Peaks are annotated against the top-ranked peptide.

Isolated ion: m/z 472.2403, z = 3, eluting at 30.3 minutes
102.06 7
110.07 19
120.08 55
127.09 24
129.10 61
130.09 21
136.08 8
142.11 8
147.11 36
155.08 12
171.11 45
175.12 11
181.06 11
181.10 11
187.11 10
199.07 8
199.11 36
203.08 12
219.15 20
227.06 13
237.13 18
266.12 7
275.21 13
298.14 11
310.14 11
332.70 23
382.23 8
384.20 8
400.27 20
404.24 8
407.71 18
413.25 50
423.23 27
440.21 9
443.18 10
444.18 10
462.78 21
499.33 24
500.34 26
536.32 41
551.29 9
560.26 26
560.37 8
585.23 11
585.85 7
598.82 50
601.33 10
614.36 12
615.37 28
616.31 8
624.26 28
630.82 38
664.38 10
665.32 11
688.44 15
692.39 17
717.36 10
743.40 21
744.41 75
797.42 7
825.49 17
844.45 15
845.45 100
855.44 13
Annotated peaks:
ion	m/z
a2	127.09
b2	155.08
y1	175.12
y6-CH4SO	560.26
y13-CH4SO^2	598.82
y6	624.26
y13^2	630.82
a8	664.38
b8	692.39
First choice: GPGGPRGIVGGGM[Oxidation]MR, 0.50; GPGGPRGIVGGGMM[Oxidation]R, 0.40
The doubt is over which residue is modified.
From protein: Ras GTPase-activating protein-binding protein 2 (G3bp2, P97379)
Position in protein: 433-447

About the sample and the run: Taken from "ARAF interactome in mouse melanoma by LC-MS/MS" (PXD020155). Source species: Mus musculus. Experimental condition: strain: NRAS-mutated mouse melanoma cells; material: cultured melanoma cells; medium: HAM F-12 with 10% fetal bovine serum; extract: anti-ARAF immunoprecipitation, on-bead tryptic digest. The digest was prepared with trypsin. Mass spectrometer: Q Exactive HF-X. Fragmentation method: HCD.